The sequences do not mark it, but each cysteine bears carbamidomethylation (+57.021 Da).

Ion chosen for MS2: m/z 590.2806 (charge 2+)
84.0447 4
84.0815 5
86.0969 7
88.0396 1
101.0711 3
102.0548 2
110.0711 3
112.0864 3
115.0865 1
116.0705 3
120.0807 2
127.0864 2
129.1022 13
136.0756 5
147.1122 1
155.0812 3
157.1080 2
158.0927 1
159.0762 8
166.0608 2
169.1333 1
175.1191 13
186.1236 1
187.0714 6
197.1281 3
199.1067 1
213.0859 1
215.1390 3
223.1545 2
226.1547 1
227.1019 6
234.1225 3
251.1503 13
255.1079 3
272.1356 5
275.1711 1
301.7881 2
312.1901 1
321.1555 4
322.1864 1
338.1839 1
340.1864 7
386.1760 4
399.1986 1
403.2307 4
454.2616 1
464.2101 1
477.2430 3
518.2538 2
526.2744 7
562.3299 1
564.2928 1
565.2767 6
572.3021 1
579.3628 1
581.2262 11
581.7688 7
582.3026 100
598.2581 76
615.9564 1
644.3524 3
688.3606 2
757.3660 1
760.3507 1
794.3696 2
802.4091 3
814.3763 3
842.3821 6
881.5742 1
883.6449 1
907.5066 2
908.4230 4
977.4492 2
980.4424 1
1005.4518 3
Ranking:
* RDNPDPFYR 0.99
Calculated monoisotopic mass: 1178.5469 Da | From protein: W2 domain-containing protein (SMACR_06459, A0A8S8ZMJ6) | Neutral mass: 1178.547 Da | Order not fixed by the main ion series: R1-D2, P4-D5, P6-F7
Fragment assignments:
ion	m/z
D immonium	88.0396
R-NH3 immonium	112.0864
F immonium	120.0807
Y immonium	136.0756
y1-H2O	157.1080
y1-NH3	158.0927
y1	175.1191
PD internal	213.0859
b2-NH3	255.1079
b2	272.1356
y2-NH3	321.1555
y2	338.1839
b3	386.1760
y4-H2O	564.2928
y4-NH3	565.2767
b5-NH3	581.2262
precursor-NH3++	581.7688
y4	582.3026
b5	598.2581
y6	794.3696
b7	842.3821
y7	908.4230
a8	977.4492
b8	1005.4518

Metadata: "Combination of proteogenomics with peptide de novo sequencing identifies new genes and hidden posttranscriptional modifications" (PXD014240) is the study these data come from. Sample species: Sordaria macrospora. Recorded for this sample: strain: R19027 (wild type); genotype: wild type; genome: PRJNA391581; material: mycelium; time: 7 days; medium: BMM liquid medium; method: trypsin digestion, pH 8. The enzyme used for digestion was trypsin.